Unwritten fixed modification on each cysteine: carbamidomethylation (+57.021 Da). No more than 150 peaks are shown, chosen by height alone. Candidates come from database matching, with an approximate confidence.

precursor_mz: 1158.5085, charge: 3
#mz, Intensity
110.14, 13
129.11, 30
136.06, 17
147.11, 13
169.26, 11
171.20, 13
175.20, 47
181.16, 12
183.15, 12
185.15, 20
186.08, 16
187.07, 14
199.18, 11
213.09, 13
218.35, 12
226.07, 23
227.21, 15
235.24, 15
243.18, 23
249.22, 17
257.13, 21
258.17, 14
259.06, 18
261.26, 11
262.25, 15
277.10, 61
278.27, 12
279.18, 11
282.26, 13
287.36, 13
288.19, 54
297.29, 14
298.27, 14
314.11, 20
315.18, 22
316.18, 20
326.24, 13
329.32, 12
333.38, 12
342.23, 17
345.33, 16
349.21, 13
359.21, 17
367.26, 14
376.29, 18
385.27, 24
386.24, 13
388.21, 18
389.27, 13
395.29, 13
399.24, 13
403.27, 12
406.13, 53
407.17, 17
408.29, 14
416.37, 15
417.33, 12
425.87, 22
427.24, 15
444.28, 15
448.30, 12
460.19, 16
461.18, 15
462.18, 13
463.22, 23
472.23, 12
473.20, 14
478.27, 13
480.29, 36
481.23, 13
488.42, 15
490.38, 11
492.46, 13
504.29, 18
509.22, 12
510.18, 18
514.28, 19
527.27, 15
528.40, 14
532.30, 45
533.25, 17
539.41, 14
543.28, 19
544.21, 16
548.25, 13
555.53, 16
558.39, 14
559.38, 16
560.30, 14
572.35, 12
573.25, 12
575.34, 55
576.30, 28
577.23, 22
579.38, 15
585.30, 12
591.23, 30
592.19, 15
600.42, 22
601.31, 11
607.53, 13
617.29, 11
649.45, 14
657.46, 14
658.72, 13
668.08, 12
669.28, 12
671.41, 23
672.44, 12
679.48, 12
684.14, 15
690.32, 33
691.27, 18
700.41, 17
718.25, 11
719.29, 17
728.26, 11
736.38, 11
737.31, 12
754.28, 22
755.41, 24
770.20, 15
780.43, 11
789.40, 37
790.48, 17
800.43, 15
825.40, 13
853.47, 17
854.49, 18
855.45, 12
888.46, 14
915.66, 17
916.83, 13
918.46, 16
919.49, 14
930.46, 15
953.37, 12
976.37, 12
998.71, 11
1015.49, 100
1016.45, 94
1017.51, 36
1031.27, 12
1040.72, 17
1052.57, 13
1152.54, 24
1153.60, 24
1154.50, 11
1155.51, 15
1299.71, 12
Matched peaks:
| m/z | ion |
|---|---|
| 175.20 | y1 +R |
| 288.19 | y2 +I |
| 504.29 | y4 +SE |
| 575.34 | y5 +A |
| 690.32 | y6 +D |
| 789.40 | y7 +V |
| 918.46 | y8 +E |
| 1015.49 | y9 +P |
| 1152.54 | y10 +H |
| 1299.71 | y11 +F |
| 277.10 | b2 +M(ox)E |
| 406.13 | b3 +E |
| 463.22 | b4 +G |
| 591.23 | b5 +Q |
| 754.28 | b6 +Y |
| 399.24 | y3-H2O |
| 259.06 | b2-H2O |
| 110.14 | Imm-H |
| 136.06 | Imm-Y |
| 407.17 | b3 M+1 |
| 576.30 | y5 M+1 |
| 592.19 | b5 M+1 |
| 691.27 | y6 M+1 |
| 790.48 | y7 M+1 |
Assignment: M(ox)EEGQYVVVDNDENEFM(ox)LFHPEVDASEIR
Confidence: confident
Chemical formula: C149H221N37O55S2; Monoisotopic mass: 3472.5075 Da; Error: -1.1 ppm; Bonds covered: 15 of 28; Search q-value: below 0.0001; Protein: Uncharacterized protein (SPN3US_0110, G5DEK3); Position in protein: 34-62; Organism: Salmonella phage

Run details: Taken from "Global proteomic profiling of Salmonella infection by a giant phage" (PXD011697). Source species: Salmonella phage SPN3US. Sample details: material: cells; medium: M9CA medium with glucose. The enzyme used for digestion was trypsin. Acquired on Orbitrap Fusion Lumos. Fragment m/z values are accurate only to about 0.5.